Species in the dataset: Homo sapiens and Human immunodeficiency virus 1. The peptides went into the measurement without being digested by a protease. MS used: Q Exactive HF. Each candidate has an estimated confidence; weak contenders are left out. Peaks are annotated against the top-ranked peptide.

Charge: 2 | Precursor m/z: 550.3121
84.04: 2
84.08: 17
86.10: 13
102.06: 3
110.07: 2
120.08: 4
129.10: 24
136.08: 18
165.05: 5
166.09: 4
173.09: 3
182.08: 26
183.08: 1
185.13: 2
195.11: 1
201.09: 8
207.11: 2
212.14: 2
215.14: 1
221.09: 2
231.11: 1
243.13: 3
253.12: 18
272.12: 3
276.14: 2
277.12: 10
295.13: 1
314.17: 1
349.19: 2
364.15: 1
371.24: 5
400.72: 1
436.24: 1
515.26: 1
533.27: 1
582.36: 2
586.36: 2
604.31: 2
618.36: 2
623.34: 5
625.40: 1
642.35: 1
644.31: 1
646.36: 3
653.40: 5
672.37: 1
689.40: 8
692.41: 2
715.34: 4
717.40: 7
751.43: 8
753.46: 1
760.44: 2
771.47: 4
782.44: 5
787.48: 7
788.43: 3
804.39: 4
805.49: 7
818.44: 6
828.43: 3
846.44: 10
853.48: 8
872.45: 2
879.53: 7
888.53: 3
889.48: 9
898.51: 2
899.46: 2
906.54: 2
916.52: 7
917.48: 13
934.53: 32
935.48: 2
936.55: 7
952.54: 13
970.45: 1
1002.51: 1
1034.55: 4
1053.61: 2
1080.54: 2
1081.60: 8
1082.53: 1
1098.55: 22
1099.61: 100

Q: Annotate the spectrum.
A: 166.09 [y1] | 295.13 [y2] | 623.34 [y5] | 751.43 [y6] | 879.53 [y7] | 936.55 [y8] | 221.09 [b2] | 349.19 [b3] | 692.41 [b6] | 805.49 [b7] | 934.53 [b8] | 277.12 [y2-H2O] | 787.48 [b7-H2O] | 916.52 [b8-H2O] | 906.54 [a8] | 1099.61 [parent] | 84.04 [E-H2O immonium] | 84.08 [K-NH3 immonium] | 86.10 [L/I immonium] | 102.06 [E immonium] | 120.08 [F immonium] | 136.08 [Y immonium]

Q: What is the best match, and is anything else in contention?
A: YGKKSKLEF
Assignment confidence: 99%
Apparently also in the isolation window: KM[Oxidation]KEIAEAY (2+), giving 182.08 [y1] | 253.12 [y2] | 276.14 [b2] | 533.27 [b4] | 646.36 [b5] | 717.40 [b6] | 846.44 [b7] | 917.48 [b8] | 970.45 [y8]